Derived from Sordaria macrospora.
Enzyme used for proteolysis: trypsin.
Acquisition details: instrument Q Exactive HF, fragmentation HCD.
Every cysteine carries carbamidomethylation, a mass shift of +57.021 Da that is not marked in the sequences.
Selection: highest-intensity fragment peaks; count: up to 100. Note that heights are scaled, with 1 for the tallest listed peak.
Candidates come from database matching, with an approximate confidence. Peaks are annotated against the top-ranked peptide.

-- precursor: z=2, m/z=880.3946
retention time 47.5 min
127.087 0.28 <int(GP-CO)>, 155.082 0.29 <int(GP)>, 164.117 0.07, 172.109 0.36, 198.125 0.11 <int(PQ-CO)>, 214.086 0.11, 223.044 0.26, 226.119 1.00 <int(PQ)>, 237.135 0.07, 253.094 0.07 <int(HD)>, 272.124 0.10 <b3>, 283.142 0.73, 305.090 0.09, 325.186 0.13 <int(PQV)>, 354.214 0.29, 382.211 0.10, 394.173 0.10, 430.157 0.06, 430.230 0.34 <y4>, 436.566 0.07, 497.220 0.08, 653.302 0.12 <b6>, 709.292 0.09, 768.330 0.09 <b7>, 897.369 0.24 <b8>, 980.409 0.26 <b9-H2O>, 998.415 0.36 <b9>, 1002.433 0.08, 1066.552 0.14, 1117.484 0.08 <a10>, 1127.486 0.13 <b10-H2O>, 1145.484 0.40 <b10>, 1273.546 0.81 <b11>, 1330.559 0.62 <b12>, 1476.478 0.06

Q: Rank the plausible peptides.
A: VGDPFHDETFQGPQVS
Confidence: 0.99

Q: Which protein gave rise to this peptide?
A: Aldehyde dehydrogenase (SMACR_08869, A0A8S8ZEQ2), residues 329 to 344.

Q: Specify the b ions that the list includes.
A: b3, b6, b7, b8, b9, b10, b11 and b12.